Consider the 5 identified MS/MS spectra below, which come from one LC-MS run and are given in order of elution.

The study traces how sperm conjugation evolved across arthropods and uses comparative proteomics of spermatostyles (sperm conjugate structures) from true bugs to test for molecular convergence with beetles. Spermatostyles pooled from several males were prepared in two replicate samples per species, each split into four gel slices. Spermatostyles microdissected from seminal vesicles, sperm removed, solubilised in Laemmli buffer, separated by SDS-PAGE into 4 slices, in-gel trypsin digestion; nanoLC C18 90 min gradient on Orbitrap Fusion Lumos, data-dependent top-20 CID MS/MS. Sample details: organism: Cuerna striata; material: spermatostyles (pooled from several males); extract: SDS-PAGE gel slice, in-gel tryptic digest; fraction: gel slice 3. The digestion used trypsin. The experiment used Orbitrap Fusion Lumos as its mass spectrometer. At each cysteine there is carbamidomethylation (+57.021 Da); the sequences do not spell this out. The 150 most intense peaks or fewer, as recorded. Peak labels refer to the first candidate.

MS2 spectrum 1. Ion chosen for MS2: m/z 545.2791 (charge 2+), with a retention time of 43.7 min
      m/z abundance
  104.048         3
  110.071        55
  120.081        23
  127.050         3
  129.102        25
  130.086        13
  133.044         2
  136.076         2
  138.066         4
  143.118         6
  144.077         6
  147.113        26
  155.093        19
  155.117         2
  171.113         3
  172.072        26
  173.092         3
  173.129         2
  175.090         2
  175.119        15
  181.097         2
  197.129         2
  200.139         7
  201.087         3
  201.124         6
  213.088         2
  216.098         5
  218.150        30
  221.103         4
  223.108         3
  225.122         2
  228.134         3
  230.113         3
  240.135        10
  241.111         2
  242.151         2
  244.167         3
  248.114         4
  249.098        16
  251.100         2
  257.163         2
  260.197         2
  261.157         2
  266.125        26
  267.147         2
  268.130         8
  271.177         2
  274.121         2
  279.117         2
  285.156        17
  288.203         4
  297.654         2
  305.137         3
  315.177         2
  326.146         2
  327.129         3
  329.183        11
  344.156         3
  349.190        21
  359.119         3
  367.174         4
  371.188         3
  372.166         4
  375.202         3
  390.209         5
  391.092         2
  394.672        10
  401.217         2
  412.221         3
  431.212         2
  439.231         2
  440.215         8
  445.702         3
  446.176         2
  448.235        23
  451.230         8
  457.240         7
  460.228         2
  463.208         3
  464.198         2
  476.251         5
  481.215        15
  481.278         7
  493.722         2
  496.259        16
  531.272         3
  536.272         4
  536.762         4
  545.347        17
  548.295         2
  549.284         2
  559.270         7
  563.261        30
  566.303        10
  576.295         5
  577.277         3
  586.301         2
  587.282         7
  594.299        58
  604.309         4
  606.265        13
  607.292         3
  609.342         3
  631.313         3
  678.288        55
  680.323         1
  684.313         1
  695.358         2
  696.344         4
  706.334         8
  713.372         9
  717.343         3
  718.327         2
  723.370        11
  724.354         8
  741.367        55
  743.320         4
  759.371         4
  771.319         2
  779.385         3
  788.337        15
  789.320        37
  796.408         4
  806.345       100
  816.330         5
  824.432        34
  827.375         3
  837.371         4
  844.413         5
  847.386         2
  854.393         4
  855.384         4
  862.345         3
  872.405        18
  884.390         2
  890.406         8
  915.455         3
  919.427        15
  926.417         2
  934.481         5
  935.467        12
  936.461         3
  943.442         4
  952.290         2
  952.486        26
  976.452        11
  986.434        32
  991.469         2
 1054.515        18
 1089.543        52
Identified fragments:
y1 +K 147.113
y2 +A 218.150
y3 +M 349.190
y4 +F 496.259
y5 +L 609.342
y7 +TN 824.432
y8 +Q 952.486
b2 +HQ 266.125
b3 +T 367.174
b4 +N 481.215
b4(2+) 241.111
b5 +L 594.299
b5(2+) 297.654
b6 +F 741.367
b6(2+) 371.188
b7 +M 872.405
b8 +A 943.442
y1-H2O 129.102
y1-NH3 130.086
y2-H2O 200.139
y2-NH3 201.124
y8-H2O 934.481
y8-NH3 935.467
b2-H2O 248.114
b2-NH3 249.098
b4-H2O 463.208
b5-NH3 577.277
b7-H2O 854.393
b7-NH3 855.384
b8-NH3 926.417
a5 566.303
a6 713.372
a7 844.413
a8 915.455
precursor-H2O(2+) 536.272
precursor-NH3(2+) 536.762
precursor 1089.543
internal TN 216.098
internal NL 228.134
internal QT 230.113
internal LF 261.157
internal FM 279.117
internal QTN-H2O 326.146
internal TNL 329.183
internal QTN 344.156
internal NLF 375.202
internal QTNL 457.240
internal TNLF 476.251
Imm-H 110.071
Imm-F 120.081
ID: HQTNLFMAK
Probability correct: 0.99
Runners-up: none in contention
Formula: C48H76N14O13S
Calculated monoisotopic mass: 1088.5437 Da
Mass error: -0.0 ppm
Cleavages seen: 8 of 8
Precursor neutral mass: 1088.544 Da
Apparently also in the isolation window: NGLQDDCLR, 2+, precursor 545.75. Ions: b2 172.072, y1 175.119, b3 285.156, y2 288.203, y3 448.235, y4 563.261, y5 678.288, y6 806.345, y7 919.427, y8 976.452

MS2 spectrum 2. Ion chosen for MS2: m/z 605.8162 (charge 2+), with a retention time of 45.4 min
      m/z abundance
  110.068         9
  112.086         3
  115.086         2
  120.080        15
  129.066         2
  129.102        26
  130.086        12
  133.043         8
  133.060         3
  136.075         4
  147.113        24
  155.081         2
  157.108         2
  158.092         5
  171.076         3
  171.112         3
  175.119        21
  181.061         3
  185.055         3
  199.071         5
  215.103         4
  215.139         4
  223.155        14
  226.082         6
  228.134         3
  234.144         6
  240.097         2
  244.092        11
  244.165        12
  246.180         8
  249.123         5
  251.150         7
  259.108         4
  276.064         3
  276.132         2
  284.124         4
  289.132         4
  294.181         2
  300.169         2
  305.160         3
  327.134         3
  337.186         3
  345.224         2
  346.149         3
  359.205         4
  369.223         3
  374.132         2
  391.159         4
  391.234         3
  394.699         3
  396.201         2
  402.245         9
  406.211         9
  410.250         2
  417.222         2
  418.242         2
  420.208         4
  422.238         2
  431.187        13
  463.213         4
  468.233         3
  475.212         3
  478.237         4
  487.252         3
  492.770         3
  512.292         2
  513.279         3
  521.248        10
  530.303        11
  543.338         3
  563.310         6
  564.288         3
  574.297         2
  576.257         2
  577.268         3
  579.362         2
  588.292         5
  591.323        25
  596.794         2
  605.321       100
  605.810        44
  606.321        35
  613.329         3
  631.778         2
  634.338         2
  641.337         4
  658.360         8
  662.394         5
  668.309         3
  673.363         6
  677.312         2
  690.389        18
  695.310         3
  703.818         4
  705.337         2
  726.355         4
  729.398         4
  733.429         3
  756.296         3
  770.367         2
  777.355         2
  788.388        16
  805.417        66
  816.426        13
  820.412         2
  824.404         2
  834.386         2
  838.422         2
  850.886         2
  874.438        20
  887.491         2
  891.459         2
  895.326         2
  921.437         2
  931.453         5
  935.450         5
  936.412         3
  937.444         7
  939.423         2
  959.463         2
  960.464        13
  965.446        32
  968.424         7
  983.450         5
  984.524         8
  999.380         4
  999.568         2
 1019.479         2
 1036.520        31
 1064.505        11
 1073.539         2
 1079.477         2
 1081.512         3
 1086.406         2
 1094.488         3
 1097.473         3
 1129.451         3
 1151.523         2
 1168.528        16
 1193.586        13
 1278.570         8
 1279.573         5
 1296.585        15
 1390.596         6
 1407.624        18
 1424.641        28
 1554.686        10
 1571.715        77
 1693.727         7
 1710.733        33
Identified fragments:
y1 +K 147.113
y2 +V 246.180
y3 +C 406.211
y8 891.459
b4 478.237
b5 +I 591.323
b6 +V 690.389
b7 +D 805.417
b8 +C 965.446
b9 +V 1064.505
y1-H2O 129.102
y1-NH3 130.086
y8-NH3 874.438
y9-H2O 1036.520
b5-NH3 574.297
b6-NH3 673.363
b6-NH3(2+) 337.186
b7-NH3 788.388
b7-NH3(2+) 394.699
a6 662.394
precursor(2+) 605.810
Imm-R-NH3 112.086
Imm-C(cam) 133.043
Imm-Y 136.075
ID: RYTGIVDCVK
Probability correct: 0.99
Runners-up: none in contention
Formula: C52H87N15O16S
Calculated monoisotopic mass: 1209.6176 Da
Mass error: +0.2 ppm
Cleavages seen: 7 of 9
Precursor neutral mass: 1209.618 Da

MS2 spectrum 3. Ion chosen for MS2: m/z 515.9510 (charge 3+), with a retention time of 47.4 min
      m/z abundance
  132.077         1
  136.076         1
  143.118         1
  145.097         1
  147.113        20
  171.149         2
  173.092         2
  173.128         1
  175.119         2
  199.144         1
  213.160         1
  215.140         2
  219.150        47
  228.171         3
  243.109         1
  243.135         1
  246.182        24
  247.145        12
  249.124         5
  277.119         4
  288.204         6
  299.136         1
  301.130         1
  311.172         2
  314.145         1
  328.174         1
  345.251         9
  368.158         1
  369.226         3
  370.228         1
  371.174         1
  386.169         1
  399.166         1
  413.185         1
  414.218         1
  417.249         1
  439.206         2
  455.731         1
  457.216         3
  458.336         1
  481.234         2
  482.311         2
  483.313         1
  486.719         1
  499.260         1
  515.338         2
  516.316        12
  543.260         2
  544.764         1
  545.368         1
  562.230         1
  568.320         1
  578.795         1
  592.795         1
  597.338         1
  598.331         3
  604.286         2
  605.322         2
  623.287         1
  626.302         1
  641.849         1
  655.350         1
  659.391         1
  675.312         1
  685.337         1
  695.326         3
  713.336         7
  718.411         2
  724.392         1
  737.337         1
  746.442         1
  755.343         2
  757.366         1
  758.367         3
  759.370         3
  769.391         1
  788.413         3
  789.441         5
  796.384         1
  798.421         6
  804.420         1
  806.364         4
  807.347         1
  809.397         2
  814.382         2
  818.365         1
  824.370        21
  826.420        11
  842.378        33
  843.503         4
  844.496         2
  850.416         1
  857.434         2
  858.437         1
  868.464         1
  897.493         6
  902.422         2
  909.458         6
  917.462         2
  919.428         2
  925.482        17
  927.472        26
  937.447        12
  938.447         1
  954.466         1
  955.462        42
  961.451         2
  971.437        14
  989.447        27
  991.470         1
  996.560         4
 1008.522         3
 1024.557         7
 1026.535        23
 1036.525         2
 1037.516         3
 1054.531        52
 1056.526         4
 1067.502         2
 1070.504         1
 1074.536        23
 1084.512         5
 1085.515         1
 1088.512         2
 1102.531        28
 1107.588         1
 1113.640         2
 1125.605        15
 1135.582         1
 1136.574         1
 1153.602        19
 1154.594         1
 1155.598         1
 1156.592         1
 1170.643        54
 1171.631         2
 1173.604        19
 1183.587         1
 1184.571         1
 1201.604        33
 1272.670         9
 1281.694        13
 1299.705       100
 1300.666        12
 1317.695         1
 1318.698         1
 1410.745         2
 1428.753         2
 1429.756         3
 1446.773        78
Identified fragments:
y1 +K 147.113
y2 +V 246.182
y3 +V 345.251
y3(2+) 173.128
y4 +I 458.336
y5 +S 545.368
y7 +SN 746.442
y8 +P 843.503
y10 +NR 1113.640
y12 +EG 1299.705
y13 +F 1446.773
b2 +VF 247.145
b10 1088.512
b10(2+) 544.764
b11 +I 1201.604
b12 +V 1300.666
y2-H2O 228.171
y12-H2O 1281.694
y12-NH3(2+) 641.849
y13-H2O 1428.753
y13-NH3 1429.756
b6-H2O 685.337
b10-H2O 1070.504
b11-H2O 1183.587
b11-NH3 1184.571
b11-NH3(2+) 592.795
a2 219.150
a11 1173.604
a12 1272.670
internal VV-CO 171.149
internal VV 199.144
internal IV 213.160
internal FE-CO 249.124
internal FE 277.119
internal PSN 299.136
internal GNR 328.174
internal PSNS 386.169
internal EGNR 457.216
ID: VFEGNRPSNSIVVK
Probability correct: 0.99
Runners-up: none in contention
Formula: C68H112N20O21
Calculated monoisotopic mass: 1544.8311 Da
Mass error: +0.1 ppm
Cleavages seen: 10 of 13
Precursor neutral mass: 1544.831 Da
Apparently also in the isolation window: TAVCDIPPR, 2+, precursor 514.76. Ions: b2 173.092, y1 175.119, y3 369.226, y4 482.311, y5 597.338, y6 757.366, y8 927.472

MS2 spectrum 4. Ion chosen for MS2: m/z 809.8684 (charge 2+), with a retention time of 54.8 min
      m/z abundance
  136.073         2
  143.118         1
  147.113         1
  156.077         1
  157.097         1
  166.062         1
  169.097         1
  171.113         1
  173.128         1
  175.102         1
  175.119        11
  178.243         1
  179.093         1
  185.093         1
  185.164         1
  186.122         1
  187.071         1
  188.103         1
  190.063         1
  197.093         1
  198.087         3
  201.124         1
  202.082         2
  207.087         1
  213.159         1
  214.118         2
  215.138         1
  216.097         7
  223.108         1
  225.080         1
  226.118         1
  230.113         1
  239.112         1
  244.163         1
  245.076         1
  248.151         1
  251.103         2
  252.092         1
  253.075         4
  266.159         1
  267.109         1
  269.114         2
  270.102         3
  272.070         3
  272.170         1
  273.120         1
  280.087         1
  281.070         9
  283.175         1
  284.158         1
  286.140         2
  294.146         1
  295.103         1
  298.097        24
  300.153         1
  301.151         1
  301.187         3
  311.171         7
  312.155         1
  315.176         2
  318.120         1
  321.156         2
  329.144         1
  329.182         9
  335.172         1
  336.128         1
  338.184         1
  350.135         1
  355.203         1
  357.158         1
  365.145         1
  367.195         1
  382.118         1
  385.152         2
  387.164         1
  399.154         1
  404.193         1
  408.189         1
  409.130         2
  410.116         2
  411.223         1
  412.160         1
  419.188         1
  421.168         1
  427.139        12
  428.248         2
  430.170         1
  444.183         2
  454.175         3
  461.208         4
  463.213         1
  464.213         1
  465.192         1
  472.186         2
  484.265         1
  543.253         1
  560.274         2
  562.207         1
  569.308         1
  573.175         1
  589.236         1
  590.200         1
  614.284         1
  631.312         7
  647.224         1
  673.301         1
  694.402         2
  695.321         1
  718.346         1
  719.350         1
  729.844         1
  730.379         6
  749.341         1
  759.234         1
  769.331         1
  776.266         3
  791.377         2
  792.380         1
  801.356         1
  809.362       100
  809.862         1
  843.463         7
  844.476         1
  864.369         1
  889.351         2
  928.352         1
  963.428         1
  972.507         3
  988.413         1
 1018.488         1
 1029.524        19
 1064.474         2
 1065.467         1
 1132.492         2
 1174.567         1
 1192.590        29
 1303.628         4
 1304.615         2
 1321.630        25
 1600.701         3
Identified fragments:
y1 +R 175.119
y3 +ND 404.193
y4 +G 461.208
y5 +V 560.274
y6 +A 631.312
y7 +V 730.379
y8 +L 843.463
y9 +E 972.507
y10 +G 1029.524
y11 +Y 1192.590
y12 +E 1321.630
y13(2+) +H 729.844
b2 +CH 298.097
b3 +E 427.139
b4 +Y 590.200
b5 +G 647.224
b6 +E 776.266
b7 +L 889.351
b8 +V 988.413
y2-NH3 273.120
y3-NH3 387.164
y4-NH3 444.183
y5-NH3 543.253
y6-NH3 614.284
y11-H2O 1174.567
y12-H2O 1303.628
y12-NH3 1304.615
b2-H2O 280.087
b3-H2O 409.130
a2 270.102
a4 562.207
precursor-NH3(2+) 801.356
precursor(2+) 809.862
internal VA-CO 143.118
internal VG 157.097
internal VA 171.113
internal LV-CO 185.164
internal GE 187.071
internal LV 213.159
internal HE-CO 239.112
internal HE 267.109
internal GEL 300.153
internal EYG 350.135
internal HEY-H2O 412.160
internal HEY 430.170
internal YGEL 463.213
Imm-Y 136.073
internal YGEL+i 464.213
ID: CHEYGELVAVGNDR
Probability correct: 0.99
Runners-up: none in contention
Formula: C67H103N21O24S
Calculated monoisotopic mass: 1617.7206 Da
Mass error: +1.0 ppm
Cleavages seen: 12 of 13
Precursor neutral mass: 1617.722 Da

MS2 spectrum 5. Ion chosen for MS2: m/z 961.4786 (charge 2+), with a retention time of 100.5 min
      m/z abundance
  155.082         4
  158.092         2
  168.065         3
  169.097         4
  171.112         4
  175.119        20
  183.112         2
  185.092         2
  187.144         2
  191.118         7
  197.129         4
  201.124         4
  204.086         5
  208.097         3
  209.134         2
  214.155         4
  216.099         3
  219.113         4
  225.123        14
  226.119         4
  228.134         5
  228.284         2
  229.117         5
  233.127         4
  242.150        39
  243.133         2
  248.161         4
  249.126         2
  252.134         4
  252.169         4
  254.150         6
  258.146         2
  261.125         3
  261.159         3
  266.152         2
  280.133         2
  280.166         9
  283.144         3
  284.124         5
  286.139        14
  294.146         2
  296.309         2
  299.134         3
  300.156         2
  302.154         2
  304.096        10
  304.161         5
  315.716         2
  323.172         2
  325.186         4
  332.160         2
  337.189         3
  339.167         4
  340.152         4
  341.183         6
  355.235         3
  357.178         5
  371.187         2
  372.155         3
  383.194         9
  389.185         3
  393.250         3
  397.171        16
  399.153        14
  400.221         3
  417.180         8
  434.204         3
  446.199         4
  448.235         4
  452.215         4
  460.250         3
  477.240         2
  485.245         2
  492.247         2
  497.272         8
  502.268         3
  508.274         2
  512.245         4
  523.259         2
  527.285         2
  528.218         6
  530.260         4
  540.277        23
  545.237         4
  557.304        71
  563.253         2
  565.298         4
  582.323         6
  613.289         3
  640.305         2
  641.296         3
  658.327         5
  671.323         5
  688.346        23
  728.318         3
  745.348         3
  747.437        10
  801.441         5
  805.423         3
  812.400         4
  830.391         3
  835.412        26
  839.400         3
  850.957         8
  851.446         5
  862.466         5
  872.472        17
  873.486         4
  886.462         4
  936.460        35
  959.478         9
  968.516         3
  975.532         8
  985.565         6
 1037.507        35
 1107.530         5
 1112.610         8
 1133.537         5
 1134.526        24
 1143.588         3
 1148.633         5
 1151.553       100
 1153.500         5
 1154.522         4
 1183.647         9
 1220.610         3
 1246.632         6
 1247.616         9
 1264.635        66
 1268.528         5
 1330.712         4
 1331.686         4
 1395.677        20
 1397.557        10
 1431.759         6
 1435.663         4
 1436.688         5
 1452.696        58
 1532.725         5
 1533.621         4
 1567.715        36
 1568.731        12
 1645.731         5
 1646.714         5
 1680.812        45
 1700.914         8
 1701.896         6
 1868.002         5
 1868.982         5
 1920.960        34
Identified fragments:
y1 +R 175.119
y2 +E 304.161
y4 +GV 460.250
y5 +P 557.304
y6 +M 688.346
y7 +F 835.412
y8 +T 936.460
y9 +T 1037.507
y10 +N 1151.553
y11 +I 1264.635
y12 +M 1395.677
y13 +G 1452.696
y14 +D 1567.715
y15 +I 1680.812
b2 +LQ 242.150
b3 +I 355.235
b5 +DG 527.285
b6 +M 658.327
y1-NH3 158.092
y5-NH3 540.277
y6-NH3 671.323
y10-H2O 1133.537
y10-NH3 1134.526
y11-H2O 1246.632
y11-NH3 1247.616
y13-NH3 1435.663
b2-NH3 225.123
b6-H2O 640.305
b6-NH3 641.296
a2 214.155
internal PG 155.082
internal ID-CO 201.124
internal NT 216.099
internal IN 228.134
internal ID 229.117
internal PGV 254.150
internal IDG 286.139
internal GMI 302.154
internal DGM 304.096
internal QID 357.178
internal PGVE 383.194
internal IDGM 417.180
y14+i 1568.731
ID: LQIDGMINTTFMPGVER
Probability correct: 0.99
Runners-up: none in contention
Formula: C83H136N22O26S2
Calculated monoisotopic mass: 1920.9438 Da
Mass error: -0.6 ppm
Cleavages seen: 14 of 16
Precursor neutral mass: 1920.943 Da
Apparently also in the isolation window: KGSITSVQAIYVPADDLTDPAPATTFAHLDATTVLSR, 4+, precursor 961.50. Ions: y7 747.437, b8 801.441, y8 862.466, b10 985.565, y10 1112.610, b11 1148.633, y11 1183.647, y12 1330.712, y13 1431.759, y18 1868.982